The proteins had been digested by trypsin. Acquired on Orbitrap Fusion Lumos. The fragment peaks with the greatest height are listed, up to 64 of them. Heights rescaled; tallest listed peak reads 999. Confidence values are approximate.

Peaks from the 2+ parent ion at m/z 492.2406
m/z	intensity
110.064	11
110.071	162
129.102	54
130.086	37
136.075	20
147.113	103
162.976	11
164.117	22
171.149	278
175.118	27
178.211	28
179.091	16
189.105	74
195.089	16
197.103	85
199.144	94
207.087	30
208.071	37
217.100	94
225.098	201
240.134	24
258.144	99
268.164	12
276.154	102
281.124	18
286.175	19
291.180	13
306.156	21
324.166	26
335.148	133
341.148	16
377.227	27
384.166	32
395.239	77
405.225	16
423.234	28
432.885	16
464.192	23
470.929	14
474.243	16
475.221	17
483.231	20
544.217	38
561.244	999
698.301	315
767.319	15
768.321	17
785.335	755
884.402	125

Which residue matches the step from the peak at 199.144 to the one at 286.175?
Delta = 87.031; match: serine (S) (residue mass 87.032).

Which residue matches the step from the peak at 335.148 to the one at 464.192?
The interval measures 129.044 and matches glutamate (E), residue mass 129.043.

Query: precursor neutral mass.
The m/z less the proton mass (1.00728), all multiplied by 2, is 982.467 Da.

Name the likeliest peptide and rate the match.
VVSHPEC(cam)R 99%

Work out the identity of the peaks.
y1 +R = 175.118 | y2 +C(cam) = 335.148 | y3 +E = 464.192 | y4 +P = 561.244 | y4++ = 281.124 | y5 +H = 698.301 | y6 +S = 785.335 | y7 +V = 884.402 | b2 +VV = 199.144 | b3 +S = 286.175 | b4 +H = 423.234 | y4-NH3 = 544.217 | y6-H2O = 767.319 | y6-H2O++ = 384.166 | b3-H2O = 268.164 | b4-H2O = 405.225 | a2 = 171.149 | a4 = 395.239 | p-H2O++ = 483.231 | int(SH-CO) = 197.103 | int(SH-H2O) = 207.087 | int(SH) = 225.098 | int(VSH-H2O) = 306.156 | int(VSH) = 324.166 | Imm-H = 110.071